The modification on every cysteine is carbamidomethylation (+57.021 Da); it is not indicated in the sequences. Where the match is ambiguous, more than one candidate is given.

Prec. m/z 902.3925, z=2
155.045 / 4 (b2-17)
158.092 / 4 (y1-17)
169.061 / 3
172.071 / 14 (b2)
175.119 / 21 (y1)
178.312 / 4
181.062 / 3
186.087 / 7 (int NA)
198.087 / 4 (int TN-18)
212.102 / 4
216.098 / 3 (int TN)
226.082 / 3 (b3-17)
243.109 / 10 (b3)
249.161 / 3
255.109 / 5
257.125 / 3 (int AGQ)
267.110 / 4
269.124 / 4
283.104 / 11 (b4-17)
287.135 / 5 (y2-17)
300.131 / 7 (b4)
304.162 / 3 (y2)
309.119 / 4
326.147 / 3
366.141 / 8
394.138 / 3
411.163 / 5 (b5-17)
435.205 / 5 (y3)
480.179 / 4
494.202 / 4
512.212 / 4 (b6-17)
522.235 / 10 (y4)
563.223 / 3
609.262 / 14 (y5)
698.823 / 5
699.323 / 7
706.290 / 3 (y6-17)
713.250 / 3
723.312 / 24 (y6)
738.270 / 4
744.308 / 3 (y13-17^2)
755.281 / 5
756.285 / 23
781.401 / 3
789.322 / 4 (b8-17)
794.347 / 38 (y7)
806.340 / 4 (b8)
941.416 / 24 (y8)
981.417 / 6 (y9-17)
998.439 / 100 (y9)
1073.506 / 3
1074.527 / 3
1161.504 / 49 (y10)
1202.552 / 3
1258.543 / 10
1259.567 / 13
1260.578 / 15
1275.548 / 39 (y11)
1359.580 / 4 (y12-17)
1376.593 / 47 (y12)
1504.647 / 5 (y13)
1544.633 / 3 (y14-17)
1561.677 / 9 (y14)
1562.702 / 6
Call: GNAGQTNYGFANSSMER
ID confidence: high, 99%
Modifications: none
Molecular formula: C73H110N24O28S
Theoretical neutral mass: 1802.7642 Da
Precursor error: +3.5 ppm
Intensity explained: 75%
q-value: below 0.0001
Stretches of unproven order: G1-N2

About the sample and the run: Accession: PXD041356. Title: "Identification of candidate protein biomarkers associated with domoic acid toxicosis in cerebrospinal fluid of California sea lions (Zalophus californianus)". The biological material was derived from Zalophus californianus. Proteomics of cerebrospinal fluid from stranded California sea lions to find candidate biomarkers of domoic acid toxicosis. Animals were grouped as acute toxicosis (n=8), chronic toxicosis (n=19) or no toxicosis (n=13), with 40 post-mortem CSF samples analysed label-free. The sample: material: cerebrospinal fluid; setting: stranded animals in rehabilitation, collected post-mortem. Digest: trypsin. The data come from Orbitrap Fusion Lumos.